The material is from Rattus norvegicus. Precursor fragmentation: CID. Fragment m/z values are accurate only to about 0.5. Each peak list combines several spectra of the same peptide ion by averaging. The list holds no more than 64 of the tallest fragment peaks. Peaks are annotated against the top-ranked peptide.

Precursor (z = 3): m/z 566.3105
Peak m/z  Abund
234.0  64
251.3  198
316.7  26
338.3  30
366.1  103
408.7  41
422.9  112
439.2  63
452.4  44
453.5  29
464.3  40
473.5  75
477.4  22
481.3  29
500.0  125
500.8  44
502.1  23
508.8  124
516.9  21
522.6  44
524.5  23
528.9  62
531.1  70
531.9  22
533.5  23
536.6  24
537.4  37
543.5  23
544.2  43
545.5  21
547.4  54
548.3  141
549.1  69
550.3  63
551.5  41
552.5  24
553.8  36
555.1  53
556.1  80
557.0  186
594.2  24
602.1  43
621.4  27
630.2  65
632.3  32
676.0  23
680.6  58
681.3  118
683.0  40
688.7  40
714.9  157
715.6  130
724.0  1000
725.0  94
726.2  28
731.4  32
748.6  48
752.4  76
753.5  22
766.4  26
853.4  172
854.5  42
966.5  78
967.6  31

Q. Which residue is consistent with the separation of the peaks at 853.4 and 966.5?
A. gap=113.1; residue=leucine or isoleucine (L/I); residue mass=113.1

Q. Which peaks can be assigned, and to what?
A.
b_6^2	366.1
b_7^2	422.9
y_3	439.2
b_9-H2O^2	500.0
b_9^2	508.8
b_5	632.3
y_5	681.3
y_12-H2O^2	714.9
y_12^2	724.0
b_6	731.4
y_6	752.4
y_6 M+1	753.5
y_7	853.4
y_7 M+1	854.5
y_8	966.5
y_8 M+1	967.6

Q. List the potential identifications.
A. IHPFHVLTALETYR
Confidence: almost certain, 99%

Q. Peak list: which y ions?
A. y3, y5, y6, y7, y8 and y12.

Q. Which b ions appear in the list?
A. b5, b6, b7 and b9.

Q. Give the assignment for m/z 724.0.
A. m/z 724.0 is identified as y_12^2, representing the last 12 residues (PFHVLTALETYR), charge 2+.